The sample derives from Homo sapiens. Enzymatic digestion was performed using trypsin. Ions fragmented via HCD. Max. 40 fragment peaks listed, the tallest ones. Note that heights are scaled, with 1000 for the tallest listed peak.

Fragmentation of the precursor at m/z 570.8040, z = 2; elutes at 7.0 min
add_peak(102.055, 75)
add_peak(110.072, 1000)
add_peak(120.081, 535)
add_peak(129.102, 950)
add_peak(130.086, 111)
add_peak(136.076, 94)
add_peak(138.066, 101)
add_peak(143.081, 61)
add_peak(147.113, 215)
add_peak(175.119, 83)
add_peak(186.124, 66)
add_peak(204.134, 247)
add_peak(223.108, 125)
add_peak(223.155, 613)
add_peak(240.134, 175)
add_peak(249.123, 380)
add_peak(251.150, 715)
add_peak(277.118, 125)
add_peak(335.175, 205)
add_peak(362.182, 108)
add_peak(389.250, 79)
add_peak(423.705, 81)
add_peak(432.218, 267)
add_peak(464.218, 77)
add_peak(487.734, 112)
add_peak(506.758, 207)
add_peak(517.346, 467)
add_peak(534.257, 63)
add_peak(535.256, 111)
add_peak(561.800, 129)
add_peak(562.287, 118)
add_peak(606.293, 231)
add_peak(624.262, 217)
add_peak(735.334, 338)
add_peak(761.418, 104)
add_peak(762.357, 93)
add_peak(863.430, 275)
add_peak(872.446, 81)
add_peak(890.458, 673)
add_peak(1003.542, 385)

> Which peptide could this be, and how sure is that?
HLEEDLRTK
Confidence: 99%

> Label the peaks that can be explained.
110.072: Imm-H | 129.102: y1-H2O | 251.150: b2 | 890.458: y7 | 223.155: a2 | 517.346: y4 | 1003.542: y8 | 624.262: b5 | 147.113: y1 | 561.800: precursor-H2O++ | 562.287: precursor-NH3++ | 130.086: y1-NH3 | 362.182: b3-H2O | 761.418: y6 | 872.446: y7-H2O | 102.055: Imm-E